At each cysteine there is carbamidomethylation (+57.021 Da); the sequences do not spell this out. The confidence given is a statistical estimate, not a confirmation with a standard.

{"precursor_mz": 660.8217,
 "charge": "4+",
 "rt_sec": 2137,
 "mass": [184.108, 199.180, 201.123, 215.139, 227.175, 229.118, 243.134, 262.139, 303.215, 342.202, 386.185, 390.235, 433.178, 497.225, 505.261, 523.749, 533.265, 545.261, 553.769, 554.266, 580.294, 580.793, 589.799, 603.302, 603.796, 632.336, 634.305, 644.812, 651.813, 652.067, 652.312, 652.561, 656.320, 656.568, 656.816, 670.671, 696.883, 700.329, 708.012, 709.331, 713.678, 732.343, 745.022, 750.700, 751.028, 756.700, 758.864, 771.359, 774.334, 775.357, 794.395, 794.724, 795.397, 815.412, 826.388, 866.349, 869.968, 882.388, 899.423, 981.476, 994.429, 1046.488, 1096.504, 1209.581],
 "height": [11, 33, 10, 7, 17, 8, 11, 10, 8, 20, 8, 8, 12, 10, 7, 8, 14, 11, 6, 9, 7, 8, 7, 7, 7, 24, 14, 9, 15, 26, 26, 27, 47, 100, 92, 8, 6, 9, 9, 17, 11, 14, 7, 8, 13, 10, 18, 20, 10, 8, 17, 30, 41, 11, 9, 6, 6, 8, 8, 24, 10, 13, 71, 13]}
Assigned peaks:
| m/z | ion |
|---|---|
| 201.123 | int VE-CO |
| 215.139 | int LE-CO |
| 229.118 | int VE |
| 243.134 | int LE |
| 262.139 | y2 |
| 342.202 | int LVE |
| 386.185 | y6++ |
| 390.235 | y3 |
| 433.178 | b7-H2O++ |
| 497.225 | b8-H2O++ |
| 505.261 | y4 |
| 523.749 | y8++ |
| 553.769 | b9-H2O++ |
| 554.266 | b9-NH3++ |
| 580.294 | y9++ |
| 580.793 | y9++ isotope |
| 603.302 | b10-H2O++ |
| 603.796 | b10-NH3++ |
| 634.305 | y5 |
| 644.812 | y10++ |
| 656.320 | precursor-H2O++++ |
| 656.568 | precursor-NH3++++ |
| 656.816 | precursor-NH3++++ isotope |
| 670.671 | y16+++ |
| 700.329 | y11-H2O++ |
| 709.331 | y11++ |
| 713.678 | y17+++ |
| 732.343 | b12-H2O++ |
| 751.028 | b18+++ |
| 756.700 | y18+++ |
| 758.864 | y12++ |
| 771.359 | y6 |
| 794.395 | y19+++ |
| 794.724 | y19+++ isotope |
| 815.412 | y13++ |
| 866.349 | b7-NH3 |
| 882.388 | y7-NH3 |
| 899.423 | y7 |
| 994.429 | b8-NH3 |
| 1046.488 | y8 |
Match: QMLEEHDKLVEEIFQHEDKDK 99%
Monoisotopic mass: 2639.2537 Da
Mass error: +1.5 ppm
Matched intensity: 60%
Observed mass: 2639.258 Da

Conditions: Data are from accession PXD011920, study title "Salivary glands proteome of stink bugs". Sample details: material: salivary glands (mature females); extract: soluble protein, trypsin digest. Proteins were proteolysed with trypsin. What were the spectra measured on? Q Exactive Plus.